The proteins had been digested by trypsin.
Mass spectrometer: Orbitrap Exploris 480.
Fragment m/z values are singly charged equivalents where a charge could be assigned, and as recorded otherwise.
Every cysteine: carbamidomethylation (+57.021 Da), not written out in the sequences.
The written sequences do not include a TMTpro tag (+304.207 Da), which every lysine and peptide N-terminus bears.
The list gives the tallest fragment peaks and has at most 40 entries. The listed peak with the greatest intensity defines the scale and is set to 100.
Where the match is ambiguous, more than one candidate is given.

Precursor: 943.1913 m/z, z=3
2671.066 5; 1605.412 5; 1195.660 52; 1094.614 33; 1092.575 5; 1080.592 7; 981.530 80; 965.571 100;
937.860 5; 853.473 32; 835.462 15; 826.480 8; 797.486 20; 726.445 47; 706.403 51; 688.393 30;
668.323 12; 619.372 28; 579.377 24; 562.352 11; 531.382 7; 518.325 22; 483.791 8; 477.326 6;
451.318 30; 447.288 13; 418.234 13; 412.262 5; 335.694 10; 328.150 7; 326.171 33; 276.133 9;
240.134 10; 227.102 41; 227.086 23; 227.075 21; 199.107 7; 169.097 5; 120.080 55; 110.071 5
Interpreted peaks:
y1+: 451.318
y2+: 579.377
y3+: 726.445
y4+: 797.486
y6+: 965.571
y7+: 1080.592
b2+: 447.288
b3+: 518.325
b4+: 619.372
b5+: 706.403
b6+: 853.473
b7+: 981.530
b8+: 1094.614
b9+: 1195.660
y2-NH3+: 562.352
b5-H2O+: 688.393
b6-H2O+: 835.462
int. PA: 169.097
int. TP: 199.107
int. PE: 227.102
int. PAA: 240.134
int. FQ: 276.133
int. PEV: 326.171
int. TPE: 328.150
int. PEVLND: 668.323
imm(F): 120.080
Best hit: AAATSFQITPEVLNDPAAFQK
Confidence: 0.99
Mods: only the fixed ones; Mass error: +3.8 ppm; Matched intensity: 86%; Backbone bonds with an ion: 14 of 20